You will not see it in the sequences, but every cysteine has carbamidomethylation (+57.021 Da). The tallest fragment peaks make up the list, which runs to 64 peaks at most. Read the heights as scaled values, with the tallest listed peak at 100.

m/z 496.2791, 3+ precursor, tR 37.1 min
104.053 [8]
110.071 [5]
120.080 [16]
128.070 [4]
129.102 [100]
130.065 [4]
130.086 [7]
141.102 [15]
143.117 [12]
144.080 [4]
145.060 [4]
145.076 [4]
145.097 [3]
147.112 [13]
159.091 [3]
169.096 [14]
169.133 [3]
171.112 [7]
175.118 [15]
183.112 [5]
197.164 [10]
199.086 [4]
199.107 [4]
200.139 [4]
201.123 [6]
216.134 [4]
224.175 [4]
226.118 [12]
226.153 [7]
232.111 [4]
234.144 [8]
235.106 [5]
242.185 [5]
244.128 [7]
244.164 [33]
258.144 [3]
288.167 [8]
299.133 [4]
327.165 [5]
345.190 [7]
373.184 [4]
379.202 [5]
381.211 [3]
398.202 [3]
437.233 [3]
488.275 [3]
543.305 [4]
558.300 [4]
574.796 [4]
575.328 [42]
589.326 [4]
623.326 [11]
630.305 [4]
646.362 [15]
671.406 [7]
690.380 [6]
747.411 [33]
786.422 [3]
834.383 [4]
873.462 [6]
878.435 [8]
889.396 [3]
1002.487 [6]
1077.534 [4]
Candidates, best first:
- KLPAGFSN(deam)KGEIPK - high
Modified residues: deamidation on N8
Molecular formula: C68H111N17O20
Theoretical neutral mass: 1485.8191 Da
Precursor mass error: -2.5 ppm
Share of listed intensity explained: 41%
Cleavages seen: 8 of 13
Species: Nitrospira moscoviensis
Observed mass: 1485.815 Da
Order not fixed by the main ion series: K1-L2, A4-F6, G10-I12
Identified fragments: 120.080 = immonium F, 129.102 = y1-H2O, 130.086 = y1-NH3, 147.112 = y1, 224.175 = b2-H2O, 226.118 = int. PAG, 226.153 = y2-H2O, 242.185 = b2, 244.164 = y2, 373.184 = int. PAGF, 437.233 = y8++, 543.305 = y5, 574.796 = y11++, 623.326 = y12++, 671.406 = y6, 786.422 = y7, 873.462 = y8

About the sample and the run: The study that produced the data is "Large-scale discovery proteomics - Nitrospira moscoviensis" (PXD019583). Biological source: Nitrospira moscoviensis. Conditions of this sample: run type: fraction series; strain: M-1; genome: NZ_CP011801.1; material: cells; medium: NOB mineral salts medium with nitrite; setting: membrane bioreactor, steady state; extract: soluble protein fraction, high pH reversed-phase fractionated; fraction: high pH fraction 4. The proteins underwent trypsin digestion. Spectrometer: Q Exactive.